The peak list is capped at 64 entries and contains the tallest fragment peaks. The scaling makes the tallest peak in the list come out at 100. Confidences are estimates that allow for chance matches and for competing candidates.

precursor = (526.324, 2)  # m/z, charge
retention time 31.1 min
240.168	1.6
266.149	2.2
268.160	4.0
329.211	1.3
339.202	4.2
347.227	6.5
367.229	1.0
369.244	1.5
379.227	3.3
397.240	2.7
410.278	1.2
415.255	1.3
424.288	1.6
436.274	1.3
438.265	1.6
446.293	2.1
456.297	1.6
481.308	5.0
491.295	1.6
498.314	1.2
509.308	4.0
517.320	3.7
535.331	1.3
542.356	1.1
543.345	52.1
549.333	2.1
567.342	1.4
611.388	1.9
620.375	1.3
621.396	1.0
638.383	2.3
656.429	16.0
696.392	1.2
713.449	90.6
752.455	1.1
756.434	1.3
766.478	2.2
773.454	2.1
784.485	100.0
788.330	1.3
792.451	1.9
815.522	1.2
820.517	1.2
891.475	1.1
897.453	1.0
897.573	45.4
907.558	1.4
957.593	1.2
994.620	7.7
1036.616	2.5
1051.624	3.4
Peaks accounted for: y3 +SLK 347.227; y4 +V 446.293; y5 +P 543.345; y6 +I 656.429; y7 +G 713.449; y8 +A 784.485; y9 +L 897.573; y10 +P 994.620; b3 +GPL 268.160; b4 +A 339.202; b6 +GI 509.308; b9 +PVS 792.451; y3-H2O 329.211; y8-H2O 766.478; b6-H2O 491.295; a3 240.168; a6 481.308; parent-H2O²⁺ 517.320; internal GIPV 367.229; internal IPVS 397.240; internal PLAGIP 549.333
Rank 1: GPLAGIPVSLK (99%)
Formula: C49H86N12O13; Calculated mass: 1050.6437 Da; Matched intensity: 88%; Backbone bonds with an ion: 9 of 10; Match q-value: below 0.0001; Protein: amidase (PDIGIT_LOCUS7757, A0A9W4UGP9); Protein positions: 102-112; Taxon: Periconia digitata; Precursor neutral mass: 1050.633 Da; Residues the ladder does not order: L10-K11

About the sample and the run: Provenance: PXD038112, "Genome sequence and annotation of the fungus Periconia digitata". Sampled organism(s): Periconia digitata. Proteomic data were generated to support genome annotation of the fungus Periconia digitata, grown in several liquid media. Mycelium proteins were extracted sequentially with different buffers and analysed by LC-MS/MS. Mycelium ground in liquid nitrogen, sequential Tris/NaCl/urea/guanidine extraction, reduction, alkylation, trypsin digestion, C18 cleanup; nanoUHPLC timsTOF Pro PASEF DDA, Aurora C18 column, 57 min gradient. The sample: strain: Y3 (CNCM I-4278); material: mycelium. The protease here was trypsin. Spectra were acquired on timsTOF Pro.